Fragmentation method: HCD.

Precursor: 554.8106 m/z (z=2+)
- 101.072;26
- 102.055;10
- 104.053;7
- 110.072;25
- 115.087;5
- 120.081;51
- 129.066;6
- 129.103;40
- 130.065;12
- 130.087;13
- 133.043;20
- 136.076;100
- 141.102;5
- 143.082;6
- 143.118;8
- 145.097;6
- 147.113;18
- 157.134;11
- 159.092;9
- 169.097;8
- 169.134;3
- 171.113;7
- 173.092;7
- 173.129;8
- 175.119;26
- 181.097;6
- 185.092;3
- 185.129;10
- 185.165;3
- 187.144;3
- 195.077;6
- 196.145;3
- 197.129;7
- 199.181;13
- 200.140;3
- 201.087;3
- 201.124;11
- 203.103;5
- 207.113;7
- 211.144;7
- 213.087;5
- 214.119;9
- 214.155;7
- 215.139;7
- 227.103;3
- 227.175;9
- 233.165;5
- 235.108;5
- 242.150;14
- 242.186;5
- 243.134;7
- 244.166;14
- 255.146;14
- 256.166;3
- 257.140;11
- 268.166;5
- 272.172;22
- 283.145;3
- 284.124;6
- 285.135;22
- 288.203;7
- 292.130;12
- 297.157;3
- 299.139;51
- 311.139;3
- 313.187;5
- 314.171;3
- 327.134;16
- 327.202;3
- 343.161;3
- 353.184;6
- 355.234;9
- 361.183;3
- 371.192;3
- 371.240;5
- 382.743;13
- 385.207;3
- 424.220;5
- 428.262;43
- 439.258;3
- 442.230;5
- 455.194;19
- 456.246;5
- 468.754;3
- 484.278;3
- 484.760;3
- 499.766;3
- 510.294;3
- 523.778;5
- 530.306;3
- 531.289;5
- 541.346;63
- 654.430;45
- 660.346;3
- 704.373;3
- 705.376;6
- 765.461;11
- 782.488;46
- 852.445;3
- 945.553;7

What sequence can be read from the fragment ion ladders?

Precursor neutral mass is 1107.607 Da (m/z 554.8106, charge state 2+).

y ions read from the C-terminal end; the starting point is water plus a proton (19.018):
y1 175.119: +156.101 = R
y2 272.172: +97.053 = P
y3 371.240: +99.068 = V
y4 428.262: +57.022 = G
y5 541.346: +113.084 = L/I
y6 654.430: +113.084 = L/I
y7 782.488: +128.058 = Q
y8 945.553: +163.065 = Y
Last y ion to MH+: 163.06 = Y

In the b series, reading runs from the N-terminus and begins at a proton (1.007):
b2 327.134: +326.127 = a mass that would fit Y + Y
b3 455.194: +128.060 = Q

YYQILGVPR is the matched peptide, and its calculated mass is 1107.608 Da. The steps do not tell L from I, so the letters chosen there are not shown by the ladders.

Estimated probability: 99%
Marked peaks: imm(Y) at 136.076; y5+ at 541.346; a2+ at 299.139; y7+ at 782.488; y6+ at 654.430; y4+ at 428.262; imm(Q) at 101.072; y1+ at 175.119; y2+ at 272.172; b3+ at 455.194; b2+ at 327.134; internal QI at 242.150; y2-NH3+ at 255.146; internal IL-CO at 199.181; internal YQ at 292.130; y7-NH3+ at 765.461; internal IL at 227.175; internal QIL at 355.234; internal LG-CO at 143.118; internal LG at 171.113; internal VP at 197.129; y8+ at 945.553; internal QI-CO at 214.155; y3+ at 371.240; internal VP-CO at 169.134